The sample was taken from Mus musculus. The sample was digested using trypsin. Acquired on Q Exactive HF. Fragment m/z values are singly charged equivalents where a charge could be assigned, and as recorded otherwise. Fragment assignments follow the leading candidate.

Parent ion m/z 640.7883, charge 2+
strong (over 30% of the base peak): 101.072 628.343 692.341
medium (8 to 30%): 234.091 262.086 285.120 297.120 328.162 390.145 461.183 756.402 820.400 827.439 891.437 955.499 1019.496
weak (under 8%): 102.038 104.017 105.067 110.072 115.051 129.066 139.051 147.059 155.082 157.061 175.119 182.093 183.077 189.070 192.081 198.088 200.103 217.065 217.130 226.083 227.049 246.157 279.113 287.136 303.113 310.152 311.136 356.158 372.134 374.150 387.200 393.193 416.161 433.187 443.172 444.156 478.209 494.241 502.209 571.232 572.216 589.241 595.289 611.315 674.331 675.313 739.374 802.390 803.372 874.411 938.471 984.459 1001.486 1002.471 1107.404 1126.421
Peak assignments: 101.072: imm(Q); 175.119: y1; 200.103: QA internal; 234.091: a2; 246.157: y2; 262.086: b2; 303.113: C[Propionamide]Q internal; 328.162: QAQ internal; 372.134: b3-H2O; 374.150: C[Propionamide]QA internal; 390.145: b3; 393.193: y3; 433.187: a4; 443.172: b4-H2O; 444.156: b4-NH3; 461.183: b4; 494.241: y4; 502.209: C[Propionamide]QAQ internal; 571.232: b5-H2O; 572.216: b5-NH3; 589.241: b5; 595.289: y5; 628.343: y6-CH4SO; 674.331: y6-H2O; 675.313: y6-NH3; 692.341: y6; 756.402: y7-CH4SO; 802.390: y7-H2O; 803.372: y7-NH3; 820.400: y7; 827.439: y8-CH4SO; 874.411: y8-NH3; 891.437: y8; 955.499: y9-CH4SO; 1001.486: y9-H2O; 1002.471: y9-NH3; 1019.496: y9
Proposed peptide: SC[Propionamide]QAQPTTM[Oxidation]AR (confidence 0.75)